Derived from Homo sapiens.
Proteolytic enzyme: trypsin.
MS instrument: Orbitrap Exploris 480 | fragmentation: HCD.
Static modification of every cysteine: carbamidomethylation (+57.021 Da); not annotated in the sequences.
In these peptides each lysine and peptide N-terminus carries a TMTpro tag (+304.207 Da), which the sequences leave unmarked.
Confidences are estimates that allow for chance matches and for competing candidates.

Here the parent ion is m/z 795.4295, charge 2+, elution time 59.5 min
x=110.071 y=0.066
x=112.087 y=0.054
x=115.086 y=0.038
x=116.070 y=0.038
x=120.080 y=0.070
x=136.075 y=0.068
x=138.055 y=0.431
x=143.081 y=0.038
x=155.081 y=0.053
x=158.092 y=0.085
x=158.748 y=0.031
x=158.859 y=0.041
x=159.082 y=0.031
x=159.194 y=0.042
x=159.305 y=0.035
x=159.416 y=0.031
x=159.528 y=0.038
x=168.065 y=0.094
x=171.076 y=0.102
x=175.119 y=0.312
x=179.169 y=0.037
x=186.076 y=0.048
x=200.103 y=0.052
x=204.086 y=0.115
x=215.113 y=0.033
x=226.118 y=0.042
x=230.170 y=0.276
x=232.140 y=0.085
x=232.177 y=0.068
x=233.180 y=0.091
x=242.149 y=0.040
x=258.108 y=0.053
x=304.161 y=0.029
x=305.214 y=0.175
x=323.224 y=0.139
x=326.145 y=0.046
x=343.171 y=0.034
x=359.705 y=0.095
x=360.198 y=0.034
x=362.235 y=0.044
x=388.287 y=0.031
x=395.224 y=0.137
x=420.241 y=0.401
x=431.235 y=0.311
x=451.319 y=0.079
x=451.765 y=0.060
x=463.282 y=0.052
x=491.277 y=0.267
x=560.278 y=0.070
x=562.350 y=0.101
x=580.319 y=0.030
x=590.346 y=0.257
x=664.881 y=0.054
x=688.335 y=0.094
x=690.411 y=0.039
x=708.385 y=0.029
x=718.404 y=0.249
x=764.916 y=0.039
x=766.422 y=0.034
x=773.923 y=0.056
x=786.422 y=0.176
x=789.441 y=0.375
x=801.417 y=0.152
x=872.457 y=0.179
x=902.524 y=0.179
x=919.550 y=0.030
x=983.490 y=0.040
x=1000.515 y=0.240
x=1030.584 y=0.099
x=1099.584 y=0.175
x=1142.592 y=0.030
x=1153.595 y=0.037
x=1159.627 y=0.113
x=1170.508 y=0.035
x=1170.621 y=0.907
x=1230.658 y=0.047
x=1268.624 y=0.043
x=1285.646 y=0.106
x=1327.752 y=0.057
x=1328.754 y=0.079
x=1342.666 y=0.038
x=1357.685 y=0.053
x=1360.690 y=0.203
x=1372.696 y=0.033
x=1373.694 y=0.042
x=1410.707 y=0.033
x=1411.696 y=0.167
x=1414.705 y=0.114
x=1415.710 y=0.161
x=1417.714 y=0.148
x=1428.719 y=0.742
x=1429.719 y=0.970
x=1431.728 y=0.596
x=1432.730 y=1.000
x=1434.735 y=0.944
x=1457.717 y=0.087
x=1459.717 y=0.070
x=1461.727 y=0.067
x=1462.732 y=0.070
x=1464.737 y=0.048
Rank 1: DAVQALQEAQGR - almost certain
Error: -3.1 ppm
Cleavages seen: 11 of 11
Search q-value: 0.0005
Source protein: C-type lectin domain family 11 member A (CLEC11A, Q9Y240)
Precursor neutral mass: 1588.844 Da
Interpreted peaks: 175.119 y_1; 232.140 y_2; 360.198 y_3; 431.235 y_4; 560.278 y_5; 688.335 y_6; 801.417 y_7; 872.457 y_8; 1000.515 y_9; 1099.584 y_10; 1170.621 y_11; 420.241 b_1; 491.277 b_2; 590.346 b_3; 718.404 b_4; 789.441 b_5; 902.524 b_6; 1030.584 b_7; 1159.627 b_8; 1230.658 b_9; 158.092 y_1-NH3; 215.113 y_2-NH3; 343.171 y_3-NH3; 983.490 y_9-NH3; 1153.595 y_11-NH3; 1142.592 b_8-NH3; 463.282 a_2; 562.350 a_3; 690.411 a_4; 786.422 precursor-H2O++; 112.087 imm R-NH3; 305.214 intact tag